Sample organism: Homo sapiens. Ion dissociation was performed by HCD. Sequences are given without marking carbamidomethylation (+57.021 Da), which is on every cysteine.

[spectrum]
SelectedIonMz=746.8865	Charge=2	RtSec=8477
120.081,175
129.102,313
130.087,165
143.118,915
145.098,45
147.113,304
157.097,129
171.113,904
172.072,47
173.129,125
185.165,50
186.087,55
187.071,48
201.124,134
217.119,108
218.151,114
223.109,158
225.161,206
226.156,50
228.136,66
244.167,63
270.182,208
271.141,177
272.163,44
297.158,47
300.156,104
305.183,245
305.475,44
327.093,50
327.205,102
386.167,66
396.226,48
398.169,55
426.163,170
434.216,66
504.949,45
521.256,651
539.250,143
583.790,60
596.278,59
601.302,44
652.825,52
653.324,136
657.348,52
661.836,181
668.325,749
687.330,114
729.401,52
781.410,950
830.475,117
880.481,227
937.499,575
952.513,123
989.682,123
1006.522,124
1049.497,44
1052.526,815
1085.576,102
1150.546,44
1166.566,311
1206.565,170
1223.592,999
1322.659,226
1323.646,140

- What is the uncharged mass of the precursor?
  M = (m/z − 1.00728) × 2 = 1491.758 Da.

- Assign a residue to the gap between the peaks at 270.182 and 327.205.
  The spacing of 57.023 matches glycine (G), whose residue mass is 57.021.

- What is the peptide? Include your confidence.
  GIVGNN[Deamidated]GVLFSESAK, 0.99

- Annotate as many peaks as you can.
  120.081 [F immonium], 129.102 [y1-H2O], 130.087 [y1-NH3], 143.118 [a2], 147.113 [y1], 157.097 [internal VG], 171.113 [b2], 172.072 [internal GN], 201.124 [y2-NH3], 218.151 [y2], 270.182 [b3], 271.141 [internal VGN], 305.183 [y3], 327.205 [b4], 386.167 [internal VGNN[Deamidated]], 521.256 [y5], 539.250 [b6-NH3], 583.790 [y11²⁺], 652.825 [y13-H2O²⁺], 653.324 [y13-NH3²⁺], 661.836 [y13²⁺], 668.325 [y6], 781.410 [y7], 880.481 [y8], 937.499 [y9], 1052.526 [y10], 1166.566 [y11], 1206.565 [y12-NH3], 1223.592 [y12], 1322.659 [y13]

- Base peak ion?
  The peak at m/z 1223.592 is y12: the last 12 residues (GNNGVLFSESAK), charge 1+.

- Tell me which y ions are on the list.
  y1, y2, y3, y5, y6, y7, y8, y9, y10, y11, y12 and y13.

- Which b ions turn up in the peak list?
  b2, b3 and b4.

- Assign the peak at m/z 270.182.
  Ion: b3. m/z: 270.182. Corresponds to the first 3 residues (GIV), charge 1+.